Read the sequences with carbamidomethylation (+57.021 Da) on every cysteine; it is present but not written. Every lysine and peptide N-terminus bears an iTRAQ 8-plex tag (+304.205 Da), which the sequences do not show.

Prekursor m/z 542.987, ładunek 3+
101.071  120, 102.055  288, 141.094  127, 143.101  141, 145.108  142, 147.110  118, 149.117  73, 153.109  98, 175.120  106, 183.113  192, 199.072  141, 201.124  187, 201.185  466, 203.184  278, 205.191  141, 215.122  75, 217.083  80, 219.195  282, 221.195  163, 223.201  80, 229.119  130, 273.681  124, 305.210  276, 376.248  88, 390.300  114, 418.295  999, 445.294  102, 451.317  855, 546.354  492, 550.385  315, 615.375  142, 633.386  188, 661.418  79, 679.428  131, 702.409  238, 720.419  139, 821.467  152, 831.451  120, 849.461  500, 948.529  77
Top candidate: LQSSEVEVK, probability 99%
Explained intensity: 67%; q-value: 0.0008
Fragment annotation:
101.071  120 <immonium Q>, 102.055  288 <immonium E>, 141.094  127 <unknown>, 143.101  141 <unknown>, 145.108  142 <unknown>, 147.110  118 <unknown>, 149.117  73 <unknown>, 153.109  98 <unknown>, 175.120  106 <unknown>, 183.113  192 <unknown>, 199.072  141 <internal SE-18>, 201.124  187 <internal EV-28>, 201.185  466 <unknown>, 203.184  278 <unknown>, 205.191  141 <unknown>, 215.122  75 <unknown>, 217.083  80 <internal SE>, 219.195  282 <unknown>, 221.195  163 <unknown>, 223.201  80 <unknown>, 229.119  130 <internal EV>, 273.681  124 <unknown>, 305.210  276 <intact tag>, 376.248  88 <unknown>, 390.300  114 <a1>, 418.295  999 <b1>, 445.294  102 <unknown>, 451.317  855 <y1>, 546.354  492 <b2>, 550.385  315 <y2>, 615.375  142 <b3-18>, 633.386  188 <b3>, 661.418  79 <y3-18>, 679.428  131 <y3>, 702.409  238 <b4-18>, 720.419  139 <b4>, 821.467  152 <a5>, 831.451  120 <b5-18>, 849.461  500 <b5>, 948.529  77 <b6>

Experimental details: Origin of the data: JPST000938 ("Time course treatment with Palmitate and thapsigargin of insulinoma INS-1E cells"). Taxonomy: Rattus rattus. Sample conditions: material: INS-1E insulinoma cells; strain: INS-1E. The proteins were cleaved with trypsin. The spectra come from LTQ Orbitrap Velos, and fragmentation was by HCD.